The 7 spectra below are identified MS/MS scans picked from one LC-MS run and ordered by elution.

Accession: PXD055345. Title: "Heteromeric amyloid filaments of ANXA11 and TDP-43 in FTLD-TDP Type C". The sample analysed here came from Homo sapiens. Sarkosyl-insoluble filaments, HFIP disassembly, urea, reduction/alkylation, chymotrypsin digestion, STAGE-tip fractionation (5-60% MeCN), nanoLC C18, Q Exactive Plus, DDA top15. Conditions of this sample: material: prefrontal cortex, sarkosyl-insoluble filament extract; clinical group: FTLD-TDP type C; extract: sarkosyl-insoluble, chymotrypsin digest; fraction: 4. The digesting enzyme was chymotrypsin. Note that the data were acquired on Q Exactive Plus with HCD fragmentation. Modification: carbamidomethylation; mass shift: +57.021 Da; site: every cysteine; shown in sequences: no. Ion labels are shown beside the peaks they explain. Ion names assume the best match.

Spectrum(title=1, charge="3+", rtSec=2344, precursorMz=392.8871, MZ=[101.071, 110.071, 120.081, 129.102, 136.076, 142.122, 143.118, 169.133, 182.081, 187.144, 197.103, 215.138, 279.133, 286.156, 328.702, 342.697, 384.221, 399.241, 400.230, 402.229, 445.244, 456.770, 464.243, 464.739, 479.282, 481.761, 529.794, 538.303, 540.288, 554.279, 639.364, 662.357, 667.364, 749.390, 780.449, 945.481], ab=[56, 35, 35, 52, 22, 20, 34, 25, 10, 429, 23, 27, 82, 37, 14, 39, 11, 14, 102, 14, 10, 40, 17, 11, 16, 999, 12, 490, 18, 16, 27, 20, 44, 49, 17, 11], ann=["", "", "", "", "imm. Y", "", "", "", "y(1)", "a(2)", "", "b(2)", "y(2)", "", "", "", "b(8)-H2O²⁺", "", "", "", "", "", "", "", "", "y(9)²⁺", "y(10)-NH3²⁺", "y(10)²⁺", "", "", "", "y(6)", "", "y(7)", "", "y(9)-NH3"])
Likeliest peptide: TLGRSGGRLPY (prob. 0.99)
Mods: none
Elemental formula: C51H85N17O15
Cleavages seen: 6 of 10

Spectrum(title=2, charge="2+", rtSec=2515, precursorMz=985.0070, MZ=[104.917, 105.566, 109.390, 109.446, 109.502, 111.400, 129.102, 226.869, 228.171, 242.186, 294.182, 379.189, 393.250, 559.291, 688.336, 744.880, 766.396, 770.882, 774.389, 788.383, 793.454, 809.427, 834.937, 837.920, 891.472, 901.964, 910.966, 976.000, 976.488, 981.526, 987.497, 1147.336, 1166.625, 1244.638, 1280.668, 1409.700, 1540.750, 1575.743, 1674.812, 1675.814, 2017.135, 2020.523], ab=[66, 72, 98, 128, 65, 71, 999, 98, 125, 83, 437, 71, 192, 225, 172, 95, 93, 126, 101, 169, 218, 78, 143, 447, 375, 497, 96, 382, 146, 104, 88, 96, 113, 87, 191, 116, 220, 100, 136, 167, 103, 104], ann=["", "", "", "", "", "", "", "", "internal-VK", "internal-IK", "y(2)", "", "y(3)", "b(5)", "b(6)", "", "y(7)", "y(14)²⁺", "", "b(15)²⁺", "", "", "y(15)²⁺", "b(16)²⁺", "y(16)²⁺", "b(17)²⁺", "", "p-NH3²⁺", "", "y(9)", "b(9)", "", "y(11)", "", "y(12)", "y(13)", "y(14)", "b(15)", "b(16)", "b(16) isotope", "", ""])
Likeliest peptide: ADIKMENGKSKGCGVVKF isolated at M+1 (prob. 0.99)
Mods: only the fixed ones
Elemental formula: C84H142N24O26S2
Cleavages seen: 11 of 17

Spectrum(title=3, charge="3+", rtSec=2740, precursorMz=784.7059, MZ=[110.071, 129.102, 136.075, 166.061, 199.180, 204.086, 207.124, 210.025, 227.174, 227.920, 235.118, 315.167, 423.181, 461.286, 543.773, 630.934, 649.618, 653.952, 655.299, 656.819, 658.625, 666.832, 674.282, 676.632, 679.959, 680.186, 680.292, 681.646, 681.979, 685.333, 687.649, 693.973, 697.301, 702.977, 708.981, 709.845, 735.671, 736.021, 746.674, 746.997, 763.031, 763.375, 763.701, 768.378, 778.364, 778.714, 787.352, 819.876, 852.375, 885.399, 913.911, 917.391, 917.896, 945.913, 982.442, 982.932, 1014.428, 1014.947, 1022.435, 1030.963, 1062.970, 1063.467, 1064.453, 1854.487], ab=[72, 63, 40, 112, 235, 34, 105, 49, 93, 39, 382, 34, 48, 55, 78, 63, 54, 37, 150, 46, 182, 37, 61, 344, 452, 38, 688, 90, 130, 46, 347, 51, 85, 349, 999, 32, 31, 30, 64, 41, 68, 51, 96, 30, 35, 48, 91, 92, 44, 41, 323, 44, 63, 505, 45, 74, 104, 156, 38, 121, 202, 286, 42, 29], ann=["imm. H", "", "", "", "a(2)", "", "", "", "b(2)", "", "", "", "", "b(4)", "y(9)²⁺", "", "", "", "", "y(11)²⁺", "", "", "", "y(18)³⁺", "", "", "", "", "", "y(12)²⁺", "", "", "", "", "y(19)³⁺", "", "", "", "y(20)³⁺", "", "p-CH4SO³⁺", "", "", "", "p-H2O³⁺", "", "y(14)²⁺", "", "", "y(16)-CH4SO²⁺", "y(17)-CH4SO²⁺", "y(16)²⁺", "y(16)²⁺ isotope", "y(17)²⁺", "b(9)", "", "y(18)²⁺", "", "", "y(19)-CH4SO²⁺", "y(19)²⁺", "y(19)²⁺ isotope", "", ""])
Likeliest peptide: LLPHGMEGM[Oxidation]GPEHSSARPERF isolated at M+1 (prob. 0.85) / LLPHGM[Oxidation]EGMGPEHSSARPERF isolated at M+1 (prob. 0.05)
The peaks do not settle the modification site.
Mods: oxidation on M9
Elemental formula: C100H155N31O31S2
Cleavages seen: 9 of 20

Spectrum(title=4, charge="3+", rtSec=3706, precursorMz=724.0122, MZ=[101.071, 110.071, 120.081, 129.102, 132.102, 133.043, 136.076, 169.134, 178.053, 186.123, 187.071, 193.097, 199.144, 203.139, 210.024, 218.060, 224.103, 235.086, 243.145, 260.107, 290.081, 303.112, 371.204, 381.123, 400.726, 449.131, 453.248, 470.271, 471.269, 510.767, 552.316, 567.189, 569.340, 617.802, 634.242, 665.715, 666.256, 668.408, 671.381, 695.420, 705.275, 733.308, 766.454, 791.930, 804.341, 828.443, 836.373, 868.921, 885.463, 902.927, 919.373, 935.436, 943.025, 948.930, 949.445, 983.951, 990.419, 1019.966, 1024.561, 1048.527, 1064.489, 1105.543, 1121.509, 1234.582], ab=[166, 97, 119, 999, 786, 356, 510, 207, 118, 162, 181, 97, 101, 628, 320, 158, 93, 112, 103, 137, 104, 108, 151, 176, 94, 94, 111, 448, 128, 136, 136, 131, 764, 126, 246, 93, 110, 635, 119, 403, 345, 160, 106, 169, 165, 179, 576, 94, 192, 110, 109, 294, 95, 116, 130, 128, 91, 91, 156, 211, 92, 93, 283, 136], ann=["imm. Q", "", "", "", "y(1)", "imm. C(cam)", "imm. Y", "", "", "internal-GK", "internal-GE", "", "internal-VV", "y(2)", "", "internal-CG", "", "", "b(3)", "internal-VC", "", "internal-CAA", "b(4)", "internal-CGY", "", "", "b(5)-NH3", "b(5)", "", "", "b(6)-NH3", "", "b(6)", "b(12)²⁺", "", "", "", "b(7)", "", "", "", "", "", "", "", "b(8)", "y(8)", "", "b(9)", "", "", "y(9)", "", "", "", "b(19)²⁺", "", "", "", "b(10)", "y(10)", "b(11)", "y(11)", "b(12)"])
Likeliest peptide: GGKQVVVCGYGEVGKGCCAAL isolated at M+1 (prob. 0.99)
Mods: only the fixed ones
Elemental formula: C90H149N27O29S3
Cleavages seen: 13 of 20

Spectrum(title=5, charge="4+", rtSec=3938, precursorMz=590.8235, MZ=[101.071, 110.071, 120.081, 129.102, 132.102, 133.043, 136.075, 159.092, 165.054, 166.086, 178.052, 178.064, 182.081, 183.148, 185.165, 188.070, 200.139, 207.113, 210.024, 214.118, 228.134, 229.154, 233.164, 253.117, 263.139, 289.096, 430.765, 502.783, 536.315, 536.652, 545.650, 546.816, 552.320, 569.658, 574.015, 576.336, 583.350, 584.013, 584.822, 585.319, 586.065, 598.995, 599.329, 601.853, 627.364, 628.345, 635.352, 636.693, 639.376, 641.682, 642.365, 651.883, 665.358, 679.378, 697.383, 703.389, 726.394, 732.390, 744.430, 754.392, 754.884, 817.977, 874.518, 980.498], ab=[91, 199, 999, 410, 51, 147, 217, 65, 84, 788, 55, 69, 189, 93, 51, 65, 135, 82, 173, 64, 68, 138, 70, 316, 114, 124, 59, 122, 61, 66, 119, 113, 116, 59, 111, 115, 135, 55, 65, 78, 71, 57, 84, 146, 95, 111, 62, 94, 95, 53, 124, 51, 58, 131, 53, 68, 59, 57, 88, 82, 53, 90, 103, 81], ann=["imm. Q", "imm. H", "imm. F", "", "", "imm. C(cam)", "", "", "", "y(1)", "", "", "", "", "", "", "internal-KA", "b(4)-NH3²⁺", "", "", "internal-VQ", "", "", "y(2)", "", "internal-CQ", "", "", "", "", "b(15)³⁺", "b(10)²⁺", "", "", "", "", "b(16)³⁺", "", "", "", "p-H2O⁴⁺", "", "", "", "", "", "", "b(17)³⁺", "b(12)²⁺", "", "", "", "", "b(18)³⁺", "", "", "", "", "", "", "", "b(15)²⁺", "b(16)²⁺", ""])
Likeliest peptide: SVRSVKAVQHGKPIFICQASF isolated at M+1 (prob. 0.90)
Mods: only the fixed ones
Elemental formula: C106H171N31O28S
Cleavages seen: 8 of 20

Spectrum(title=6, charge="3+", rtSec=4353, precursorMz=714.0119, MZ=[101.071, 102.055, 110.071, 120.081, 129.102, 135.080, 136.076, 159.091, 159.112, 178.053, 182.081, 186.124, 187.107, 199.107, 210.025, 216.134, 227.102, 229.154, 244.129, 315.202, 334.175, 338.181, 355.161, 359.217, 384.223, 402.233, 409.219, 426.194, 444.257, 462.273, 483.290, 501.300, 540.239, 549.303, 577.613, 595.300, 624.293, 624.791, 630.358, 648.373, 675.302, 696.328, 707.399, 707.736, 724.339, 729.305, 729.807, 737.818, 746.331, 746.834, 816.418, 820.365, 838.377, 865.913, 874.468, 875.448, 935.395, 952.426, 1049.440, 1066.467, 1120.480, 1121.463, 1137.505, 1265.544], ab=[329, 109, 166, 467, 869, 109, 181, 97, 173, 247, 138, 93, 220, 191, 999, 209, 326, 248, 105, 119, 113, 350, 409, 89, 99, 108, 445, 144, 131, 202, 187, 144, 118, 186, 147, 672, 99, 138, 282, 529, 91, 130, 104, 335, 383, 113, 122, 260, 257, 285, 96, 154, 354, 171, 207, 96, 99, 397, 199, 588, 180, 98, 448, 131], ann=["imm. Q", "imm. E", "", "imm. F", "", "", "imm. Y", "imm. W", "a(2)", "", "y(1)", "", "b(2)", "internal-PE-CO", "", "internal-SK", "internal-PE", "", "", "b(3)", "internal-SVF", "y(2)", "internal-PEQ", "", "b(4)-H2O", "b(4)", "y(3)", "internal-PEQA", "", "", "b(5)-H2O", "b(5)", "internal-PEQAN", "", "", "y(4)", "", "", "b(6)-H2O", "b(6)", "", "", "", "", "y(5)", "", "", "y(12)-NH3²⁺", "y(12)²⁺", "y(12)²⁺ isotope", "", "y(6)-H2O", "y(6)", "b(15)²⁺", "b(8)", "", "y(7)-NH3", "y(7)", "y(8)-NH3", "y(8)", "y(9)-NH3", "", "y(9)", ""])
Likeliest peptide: VSKSVFPEQANNNEWARY isolated at M+1 (prob. 0.99)
Mods: none
Elemental formula: C95H139N27O30
Cleavages seen: 15 of 17

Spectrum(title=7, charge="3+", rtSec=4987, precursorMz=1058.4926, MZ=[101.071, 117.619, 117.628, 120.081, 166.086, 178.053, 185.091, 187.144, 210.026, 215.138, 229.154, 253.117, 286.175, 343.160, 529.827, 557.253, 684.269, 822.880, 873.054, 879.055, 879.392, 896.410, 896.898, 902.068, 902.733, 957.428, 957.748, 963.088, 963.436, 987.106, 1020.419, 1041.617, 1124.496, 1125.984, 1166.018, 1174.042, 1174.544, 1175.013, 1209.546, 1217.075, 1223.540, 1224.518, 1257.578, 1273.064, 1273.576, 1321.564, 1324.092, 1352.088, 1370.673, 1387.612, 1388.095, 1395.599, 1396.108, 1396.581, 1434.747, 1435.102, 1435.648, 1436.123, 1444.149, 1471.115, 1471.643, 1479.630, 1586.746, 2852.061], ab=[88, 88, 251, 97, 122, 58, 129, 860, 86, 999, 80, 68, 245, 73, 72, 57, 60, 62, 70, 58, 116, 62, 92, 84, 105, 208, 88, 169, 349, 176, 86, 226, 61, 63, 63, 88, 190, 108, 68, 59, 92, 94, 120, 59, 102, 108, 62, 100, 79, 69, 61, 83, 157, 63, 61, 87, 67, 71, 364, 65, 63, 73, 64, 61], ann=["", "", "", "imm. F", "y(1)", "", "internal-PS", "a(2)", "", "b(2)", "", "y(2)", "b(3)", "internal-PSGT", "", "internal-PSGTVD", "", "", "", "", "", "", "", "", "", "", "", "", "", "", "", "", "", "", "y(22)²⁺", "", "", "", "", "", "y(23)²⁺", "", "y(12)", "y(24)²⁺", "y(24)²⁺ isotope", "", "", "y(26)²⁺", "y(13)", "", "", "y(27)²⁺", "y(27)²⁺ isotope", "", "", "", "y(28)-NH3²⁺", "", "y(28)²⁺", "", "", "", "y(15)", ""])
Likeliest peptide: TLAPSGTVDNFSDSGHSEISSRSSIVSNSSF isolated at M+1 (prob. 0.90)
Mods: none
Elemental formula: C132H206N38O53
Cleavages seen: 12 of 30